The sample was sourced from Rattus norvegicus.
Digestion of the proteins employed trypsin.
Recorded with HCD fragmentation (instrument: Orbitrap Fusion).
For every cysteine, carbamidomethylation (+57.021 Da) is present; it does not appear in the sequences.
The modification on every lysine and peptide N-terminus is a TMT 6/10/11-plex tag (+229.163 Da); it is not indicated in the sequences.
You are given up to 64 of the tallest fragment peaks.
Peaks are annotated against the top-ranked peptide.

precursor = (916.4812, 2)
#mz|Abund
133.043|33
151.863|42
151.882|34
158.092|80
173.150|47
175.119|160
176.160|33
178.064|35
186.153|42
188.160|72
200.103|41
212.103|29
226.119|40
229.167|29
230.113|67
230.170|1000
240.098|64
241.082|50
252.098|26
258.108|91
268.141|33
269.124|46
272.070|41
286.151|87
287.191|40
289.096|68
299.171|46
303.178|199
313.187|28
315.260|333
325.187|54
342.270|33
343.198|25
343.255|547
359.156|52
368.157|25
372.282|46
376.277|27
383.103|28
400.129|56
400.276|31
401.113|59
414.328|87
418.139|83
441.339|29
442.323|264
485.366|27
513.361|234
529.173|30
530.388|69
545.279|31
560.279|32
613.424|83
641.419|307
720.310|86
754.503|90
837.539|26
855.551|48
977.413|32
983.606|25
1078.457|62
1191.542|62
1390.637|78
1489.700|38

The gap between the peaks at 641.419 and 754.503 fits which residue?
Observed 113.084, residue mass 113.084, matched to leucine or isoleucine (L/I).

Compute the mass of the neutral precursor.
From (m/z − 1.00728) × 2 we get 1830.948 Da.

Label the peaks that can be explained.
175.119 [y1 +R] | 303.178 [y2 +Q] | 560.279 [y4 +QE] | 720.310 [y5 +C] | 977.413 [y7 +QE] | 1078.457 [y8 +T] | 1191.542 [y9 +L] | 1390.637 [y11 +AQ] | 1489.700 [y12 +V] | 343.255 [b1 +L] | 442.323 [b2 +V] | 513.361 [b3 +A] | 641.419 [b4 +Q] | 754.503 [b5 +L] | 855.551 [b6 +T] | 983.606 [b7 +Q] | 158.092 [y1-NH3] | 286.151 [y2-NH3] | 837.539 [b6-H2O] | 315.260 [a1] | 414.328 [a2] | 485.366 [a3] | 613.424 [a4] | 200.103 [internal AQ] | 212.103 [internal TQ-H2O] | 230.113 [internal TQ] | 240.098 [internal QE-H2O] | 258.108 [internal QE] | 289.096 [internal CQ] | 299.171 [internal VAQ] | 313.187 [internal AQL] | 325.187 [internal QLT-H2O] | 343.198 [internal QLT] | 359.156 [internal TQE] | 400.129 [internal QEC-H2O] | 418.139 [internal QEC] | 133.043 [imm(C(cam))] | 230.170 [tag ion]

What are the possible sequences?
LVAQLTQECQEQR (99%)

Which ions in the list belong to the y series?
y1, y2, y4, y5, y7, y8, y9, y11 and y12.